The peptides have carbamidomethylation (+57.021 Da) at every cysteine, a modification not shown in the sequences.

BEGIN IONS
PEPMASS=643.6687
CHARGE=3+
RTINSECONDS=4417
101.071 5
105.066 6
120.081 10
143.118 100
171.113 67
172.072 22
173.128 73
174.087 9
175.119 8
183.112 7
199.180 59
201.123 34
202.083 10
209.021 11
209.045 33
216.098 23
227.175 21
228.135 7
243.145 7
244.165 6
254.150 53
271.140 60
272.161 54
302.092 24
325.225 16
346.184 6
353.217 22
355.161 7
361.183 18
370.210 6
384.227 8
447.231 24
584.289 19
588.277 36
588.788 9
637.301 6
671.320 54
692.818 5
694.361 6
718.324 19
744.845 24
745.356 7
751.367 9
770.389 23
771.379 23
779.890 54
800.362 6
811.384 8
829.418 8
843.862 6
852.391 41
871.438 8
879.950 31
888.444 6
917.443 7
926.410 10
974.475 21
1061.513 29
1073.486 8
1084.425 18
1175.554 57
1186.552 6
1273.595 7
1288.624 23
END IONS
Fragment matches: 120.08 = imm F; 143.12 = a(2); 171.11 = b(2); 172.07 = internal GN; 173.13 = internal VT-28; 174.09 = internal NS-28; 175.12 = y(1); 183.11 = internal VT-18; 201.12 = internal VT; 202.08 = internal NS; 228.14 = internal IN; 244.17 = a(3); 254.15 = b(3)-18; 271.14 = internal VGN; 272.16 = b(3); 346.18 = y(3); 353.22 = b(4)-18; 370.21 = internal VGNV; 384.23 = internal GNVI; 447.23 = y(4); 584.29 = y(5); 588.28 = y(11)^2; 671.32 = y(6); 694.36 = y(13)^2; 751.37 = y(14)^2; 770.39 = y(7); 771.38 = y(15)-17^2; 779.89 = y(15)^2; 829.42 = y(16)^2; 871.44 = y(17)-17^2; 879.95 = y(17)^2; 917.44 = y(8); 974.48 = y(9); 1061.51 = y(10); 1175.55 = y(11); 1288.62 = y(12)
Ranking:
1. AVTVGNVINSGFVSHTGNR [0.99]
Modifications: none; Elemental formula: C82H133N27O27; Calculated monoisotopic mass: 1927.9864 Da; Matched intensity: 70%; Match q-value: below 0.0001; Source protein: Na+/H+ antiporter NhaC (BSQ49_06895, A0A3Q8CKE6); Organism: Liquorilactobacillus hordei; Order taken from the database: A1-V2, G17-N18

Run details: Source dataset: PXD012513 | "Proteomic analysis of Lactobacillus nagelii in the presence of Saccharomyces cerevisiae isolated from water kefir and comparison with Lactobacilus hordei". Sample details: organism: Liquorilactobacillus hordei; strain: TMW 1.1822; material: whole culture cells; treatment: none (single culture); time: 10 hour; medium: water kefir medium. The proteins had been digested by trypsin. Instrument: Q Exactive HF (fragmentation by HCD).